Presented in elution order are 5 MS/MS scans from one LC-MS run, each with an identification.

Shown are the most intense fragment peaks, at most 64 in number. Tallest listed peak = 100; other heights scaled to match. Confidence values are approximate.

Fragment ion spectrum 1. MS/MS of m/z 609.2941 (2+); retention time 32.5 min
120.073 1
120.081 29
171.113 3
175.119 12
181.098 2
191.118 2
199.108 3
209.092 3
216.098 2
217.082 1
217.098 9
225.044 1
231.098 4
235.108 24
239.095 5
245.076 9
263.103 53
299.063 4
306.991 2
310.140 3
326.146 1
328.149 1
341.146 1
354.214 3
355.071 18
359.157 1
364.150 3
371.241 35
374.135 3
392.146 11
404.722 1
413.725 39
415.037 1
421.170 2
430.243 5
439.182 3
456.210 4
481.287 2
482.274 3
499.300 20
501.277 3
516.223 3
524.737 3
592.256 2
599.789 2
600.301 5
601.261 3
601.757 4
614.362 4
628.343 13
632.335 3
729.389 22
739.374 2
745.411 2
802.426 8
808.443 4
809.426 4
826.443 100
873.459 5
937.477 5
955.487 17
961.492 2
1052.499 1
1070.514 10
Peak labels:
immonium F: 120.081
internal PT-CO: 171.113
y1: 175.119
internal PT-H2O: 181.098
internal PT: 199.108
internal DE-CO: 217.082
internal TE: 231.098
a2: 235.108
internal DE: 245.076
b2: 263.103
internal EPT-H2O: 310.140
internal EPT: 328.149
internal TEQ-H2O: 341.146
y3-NH3: 354.214
internal TEQ: 359.157
a3: 364.150
y3: 371.241
b3-H2O: 374.135
b3: 392.146
y7-H2O²⁺: 404.722
y7²⁺: 413.725
internal PTEQ: 456.210
y4-H2O: 481.287
y4-NH3: 482.274
y4: 499.300
y5: 628.343
y6: 729.389
y7: 826.443
y8-H2O: 937.477
y8: 955.487
y9-H2O: 1052.499
y9: 1070.514
Proposed peptides: {"FDEPTEQPVR": "very strong"}

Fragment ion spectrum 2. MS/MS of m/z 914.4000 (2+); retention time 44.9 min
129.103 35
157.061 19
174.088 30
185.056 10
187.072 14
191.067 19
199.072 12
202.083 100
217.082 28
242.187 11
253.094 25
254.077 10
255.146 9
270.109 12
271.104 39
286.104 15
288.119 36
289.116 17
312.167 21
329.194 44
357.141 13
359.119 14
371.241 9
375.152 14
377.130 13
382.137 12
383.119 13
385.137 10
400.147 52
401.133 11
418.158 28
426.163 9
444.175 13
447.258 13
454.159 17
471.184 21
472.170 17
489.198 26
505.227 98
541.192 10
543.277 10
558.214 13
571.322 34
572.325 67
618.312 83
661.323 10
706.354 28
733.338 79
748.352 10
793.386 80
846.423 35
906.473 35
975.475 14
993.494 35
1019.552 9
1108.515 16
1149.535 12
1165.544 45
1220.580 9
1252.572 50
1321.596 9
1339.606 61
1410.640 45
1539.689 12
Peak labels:
a2: 174.088
b2-NH3: 185.056
internal GE: 187.072
y2: 191.067
internal SE-H2O: 199.072
b2: 202.083
internal SE: 217.082
internal LK: 242.187
internal SEA-H2O: 270.109
b3-H2O: 271.104
internal SEA: 288.119
b3: 289.116
y4-H2O: 359.119
internal SSEA: 375.152
y4: 377.130
b4-H2O: 400.147
b4-NH3: 401.133
b4: 418.158
b5-H2O: 471.184
b5-NH3: 472.170
b5: 489.198
y5: 505.227
b6-H2O: 558.214
y6: 618.312
y7: 733.338
y8: 846.423
y9-H2O: 975.475
y9: 993.494
y10: 1108.515
y11: 1165.544
y12: 1252.572
y13-H2O: 1321.596
y13: 1339.606
y14: 1410.640
y15: 1539.689
Proposed peptides: {"NSSEASSGDFLDLKGEGD": "very strong"}

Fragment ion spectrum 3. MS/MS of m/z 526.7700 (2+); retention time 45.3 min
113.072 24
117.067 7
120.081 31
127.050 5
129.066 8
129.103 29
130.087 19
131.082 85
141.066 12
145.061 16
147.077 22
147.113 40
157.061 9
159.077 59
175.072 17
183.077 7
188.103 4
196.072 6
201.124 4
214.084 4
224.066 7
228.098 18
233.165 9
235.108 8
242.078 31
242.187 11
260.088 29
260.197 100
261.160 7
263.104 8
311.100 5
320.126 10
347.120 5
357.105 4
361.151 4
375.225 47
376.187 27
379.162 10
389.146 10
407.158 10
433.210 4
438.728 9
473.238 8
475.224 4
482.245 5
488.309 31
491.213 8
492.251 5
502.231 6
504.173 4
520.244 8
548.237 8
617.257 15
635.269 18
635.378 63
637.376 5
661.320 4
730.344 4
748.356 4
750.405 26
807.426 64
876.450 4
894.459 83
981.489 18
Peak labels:
internal SG-CO: 117.067
immonium F: 120.081
internal SG-H2O: 127.050
y1-H2O: 129.103
y1-NH3: 130.087
a2: 131.082
b2-H2O: 141.066
internal SG: 145.061
internal SS-CO: 147.077
y1: 147.113
internal SS-H2O: 157.061
b2: 159.077
internal SS: 175.072
b3-H2O: 228.098
internal FL-CO: 233.165
internal DF-CO: 235.108
internal SGD-H2O: 242.078
y2-H2O: 242.187
internal SGD: 260.088
y2: 260.197
internal FL: 261.160
internal DF: 263.104
internal GDF: 320.126
internal SSGD: 347.120
y3: 375.225
internal DFL: 376.187
internal SGDF: 407.158
internal GDFL: 433.210
y8-H2O²⁺: 438.728
y9-H2O²⁺: 482.245
y4: 488.309
internal DFLD: 491.213
y5: 635.378
y6: 750.405
y7: 807.426
y8-H2O: 876.450
y8: 894.459
y9: 981.489
Proposed peptides: {"ASSGDFLDLK": "very strong"}

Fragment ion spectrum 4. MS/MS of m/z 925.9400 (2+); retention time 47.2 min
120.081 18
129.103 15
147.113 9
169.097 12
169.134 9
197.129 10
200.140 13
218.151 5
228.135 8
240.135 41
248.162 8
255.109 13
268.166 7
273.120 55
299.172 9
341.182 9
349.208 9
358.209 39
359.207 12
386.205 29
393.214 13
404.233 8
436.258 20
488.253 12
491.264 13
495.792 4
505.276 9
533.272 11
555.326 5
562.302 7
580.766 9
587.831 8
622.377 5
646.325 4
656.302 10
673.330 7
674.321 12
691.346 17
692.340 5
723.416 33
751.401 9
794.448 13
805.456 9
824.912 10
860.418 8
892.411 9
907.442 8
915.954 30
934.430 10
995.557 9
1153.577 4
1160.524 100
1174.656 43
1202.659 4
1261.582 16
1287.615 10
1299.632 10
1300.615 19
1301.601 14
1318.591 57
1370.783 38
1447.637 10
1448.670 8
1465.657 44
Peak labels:
immonium F: 120.081
y1-H2O: 129.103
y1: 147.113
y2-H2O: 200.140
y2: 218.151
internal NI: 228.135
b3-H2O: 255.109
b3: 273.120
a4: 358.209
b4: 386.205
y3: 404.233
y4: 491.264
a5: 505.276
b5: 533.272
y5: 562.302
y10²⁺: 580.766
b7-H2O: 673.330
b7-NH3: 674.321
b7: 691.346
y8: 934.430
y10: 1160.524
y11: 1261.582
y12: 1318.591
b14: 1447.637
y13: 1465.657
Proposed peptides: {"ASNIFGTPEEN[Deamidated]QASWAK": "strong"}

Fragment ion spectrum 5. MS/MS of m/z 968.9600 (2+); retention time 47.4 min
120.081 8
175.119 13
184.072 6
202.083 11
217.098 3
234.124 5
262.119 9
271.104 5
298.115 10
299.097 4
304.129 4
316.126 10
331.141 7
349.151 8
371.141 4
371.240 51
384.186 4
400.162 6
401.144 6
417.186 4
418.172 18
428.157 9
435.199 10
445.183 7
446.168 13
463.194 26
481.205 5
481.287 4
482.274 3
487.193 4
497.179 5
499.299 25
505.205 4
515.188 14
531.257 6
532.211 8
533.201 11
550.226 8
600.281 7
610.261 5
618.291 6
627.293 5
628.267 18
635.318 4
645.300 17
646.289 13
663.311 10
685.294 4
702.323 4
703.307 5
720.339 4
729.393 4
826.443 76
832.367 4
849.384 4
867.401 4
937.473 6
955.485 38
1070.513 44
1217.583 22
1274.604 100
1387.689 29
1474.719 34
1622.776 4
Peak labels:
immonium F: 120.081
y1: 175.119
b3-H2O: 184.072
b3: 202.083
internal NF-CO: 234.124
internal NF: 262.119
b4-H2O: 298.115
b4-NH3: 299.097
b4: 316.126
internal SNF-H2O: 331.141
internal SNF: 349.151
y3: 371.240
a5: 435.199
b5-H2O: 445.183
b5-NH3: 446.168
b5: 463.194
y4-H2O: 481.287
y4-NH3: 482.274
y4: 499.299
b6-H2O: 532.211
b6-NH3: 533.201
b6: 550.226
a7: 635.318
b7-H2O: 645.300
b7-NH3: 646.289
b7: 663.311
b8-H2O: 702.323
b8-NH3: 703.307
b8: 720.339
y6: 729.393
y7: 826.443
b9-H2O: 849.384
b9: 867.401
y8-H2O: 937.473
y8: 955.485
y9: 1070.513
y10: 1217.583
y11: 1274.604
y12: 1387.689
y13: 1474.719
Proposed peptides: {"GGSNFSLGFDEPTEQPVR": "very strong"}

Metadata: This one is from Homo sapiens. Precursors were fragmented using HCD.